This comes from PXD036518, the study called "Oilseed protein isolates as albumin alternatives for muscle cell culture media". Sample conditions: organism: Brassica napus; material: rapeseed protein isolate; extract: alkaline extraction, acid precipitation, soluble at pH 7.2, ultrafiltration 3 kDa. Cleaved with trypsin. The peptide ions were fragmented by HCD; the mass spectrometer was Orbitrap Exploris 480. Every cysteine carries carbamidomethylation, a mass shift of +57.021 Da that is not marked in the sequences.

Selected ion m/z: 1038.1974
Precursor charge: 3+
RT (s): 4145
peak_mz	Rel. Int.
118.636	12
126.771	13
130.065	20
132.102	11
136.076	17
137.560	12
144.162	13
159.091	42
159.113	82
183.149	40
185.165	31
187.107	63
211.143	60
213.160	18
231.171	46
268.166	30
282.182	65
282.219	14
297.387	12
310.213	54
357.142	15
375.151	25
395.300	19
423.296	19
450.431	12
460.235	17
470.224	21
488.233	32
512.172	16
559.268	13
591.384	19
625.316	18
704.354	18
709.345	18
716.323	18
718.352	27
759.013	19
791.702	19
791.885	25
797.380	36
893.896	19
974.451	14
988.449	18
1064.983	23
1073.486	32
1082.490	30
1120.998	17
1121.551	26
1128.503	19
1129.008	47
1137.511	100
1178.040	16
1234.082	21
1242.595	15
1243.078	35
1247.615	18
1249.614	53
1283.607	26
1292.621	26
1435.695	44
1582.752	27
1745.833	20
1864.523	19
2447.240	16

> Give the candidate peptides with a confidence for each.
TGDTIATHPGVAQWFYNDGNQPLVIVSVL
Match confidence: 99%

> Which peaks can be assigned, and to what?
y1 132.102; y2 231.171; b4 375.151; b5 488.233; b6 559.268; b8 797.380; b12 1121.551; b13 1249.614; b13^2 625.316; b14 1435.695; b14^2 718.352; b15 1582.752; b15^2 791.885; b16 1745.833; b20^2 1073.486; b21^2 1137.511; b23^2 1242.595; y2-18 213.160; b4-18 357.142; b5-18 470.224; b14-18^2 709.345; b20-17^2 1064.983; b21-18^2 1128.503; b21-17^2 1129.008; b23-17^2 1234.082; b24-17^2 1283.607; VS-28 internal 159.113; PL-28 internal 183.149; VS internal 187.107; PL internal 211.143; PLV internal 310.213; PLVI internal 423.296; immonium Y 136.076; immonium W 159.091

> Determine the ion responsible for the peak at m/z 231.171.
Peak at m/z 231.171, assigned y2: the last 2 residues (VL), charge 1+.

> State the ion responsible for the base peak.
The peak at m/z 1137.511 comes from b21^2, that is, the first 21 residues (TGDTIATHPGVAQWFYNDGNQ), charge 2+.